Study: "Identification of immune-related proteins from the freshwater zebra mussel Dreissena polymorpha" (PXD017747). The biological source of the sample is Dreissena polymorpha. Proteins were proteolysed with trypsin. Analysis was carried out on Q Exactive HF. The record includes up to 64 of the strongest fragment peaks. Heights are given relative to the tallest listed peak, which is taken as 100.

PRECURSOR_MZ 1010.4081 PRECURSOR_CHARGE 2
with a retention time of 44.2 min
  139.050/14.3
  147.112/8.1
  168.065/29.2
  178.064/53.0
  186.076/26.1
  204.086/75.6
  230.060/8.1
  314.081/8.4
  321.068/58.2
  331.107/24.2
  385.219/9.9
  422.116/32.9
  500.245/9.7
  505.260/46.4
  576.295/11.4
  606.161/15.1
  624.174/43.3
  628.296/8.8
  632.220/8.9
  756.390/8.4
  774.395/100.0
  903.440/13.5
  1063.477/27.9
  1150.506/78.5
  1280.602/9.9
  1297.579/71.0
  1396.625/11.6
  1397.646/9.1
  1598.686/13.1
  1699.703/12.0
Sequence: C[Carbamidomethyl]C[Carbamidomethyl]TSDVFSC[Carbamidomethyl]EPTATQEK
Estimated probability: 0.99
Chemical formula: C80H126N22O33S3
Theoretical neutral mass: 2018.8020 Da
Precursor error: -0.2 ppm
Intensity explained: 65%
Bond coverage: 11 of 16
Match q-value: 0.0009
Source protein: Platelet-derived growth factor (PDGF) family profile domain-containing protein (DPMN_116218, A0A9D4QTC7)
Protein positions: 113-129
Organism: Dreissena polymorpha
Precursor neutral mass: 2018.802 Da
Peptide ends: one end was not made by the enzyme
Order taken from the database: S4-D5, P11-T12, T14-E16
Fragment ions: y7 at 774.395; y10 at 1150.506; y11 at 1297.579; b2 at 321.068; y4 at 505.260; b5 at 624.174; b3 at 422.116; y9 at 1063.477; b5-H2O at 606.161; y8 at 903.440; y14 at 1598.686; y12 at 1396.625; y5 at 576.295; internal-PTATQE at 628.296; y7-H2O at 756.390; y1 at 147.112